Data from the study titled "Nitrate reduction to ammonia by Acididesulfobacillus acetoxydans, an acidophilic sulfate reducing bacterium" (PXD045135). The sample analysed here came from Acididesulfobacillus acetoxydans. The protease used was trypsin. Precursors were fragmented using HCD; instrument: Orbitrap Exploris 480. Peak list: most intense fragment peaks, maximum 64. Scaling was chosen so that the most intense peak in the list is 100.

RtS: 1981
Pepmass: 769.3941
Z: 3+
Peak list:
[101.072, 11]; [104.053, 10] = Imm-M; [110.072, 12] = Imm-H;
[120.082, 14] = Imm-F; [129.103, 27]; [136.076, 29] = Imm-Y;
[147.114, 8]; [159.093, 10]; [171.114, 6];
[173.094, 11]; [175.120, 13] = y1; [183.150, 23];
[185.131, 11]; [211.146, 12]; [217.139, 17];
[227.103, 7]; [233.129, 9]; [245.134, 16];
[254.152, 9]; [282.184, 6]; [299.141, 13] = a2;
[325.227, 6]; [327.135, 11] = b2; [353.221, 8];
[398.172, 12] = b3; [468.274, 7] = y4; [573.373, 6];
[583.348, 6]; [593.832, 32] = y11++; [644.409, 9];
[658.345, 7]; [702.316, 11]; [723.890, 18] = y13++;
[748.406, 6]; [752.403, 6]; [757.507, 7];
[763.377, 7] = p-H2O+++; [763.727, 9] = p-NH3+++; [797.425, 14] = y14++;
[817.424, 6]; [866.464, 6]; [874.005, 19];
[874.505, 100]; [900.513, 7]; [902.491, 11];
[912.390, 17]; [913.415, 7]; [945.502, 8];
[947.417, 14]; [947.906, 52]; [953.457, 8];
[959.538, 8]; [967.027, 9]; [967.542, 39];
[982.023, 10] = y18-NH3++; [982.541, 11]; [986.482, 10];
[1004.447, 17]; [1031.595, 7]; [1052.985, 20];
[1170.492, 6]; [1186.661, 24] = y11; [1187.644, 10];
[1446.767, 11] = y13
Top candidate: YYALAMFPYPSGNLHIGHVR (good, 90%)
Taxon: Acididesulfobacillus acetoxydans; Measured neutral mass: 2305.160 Da; Stretches of unproven order: L4-M6, P8-Y9, P10-I16, G17-V19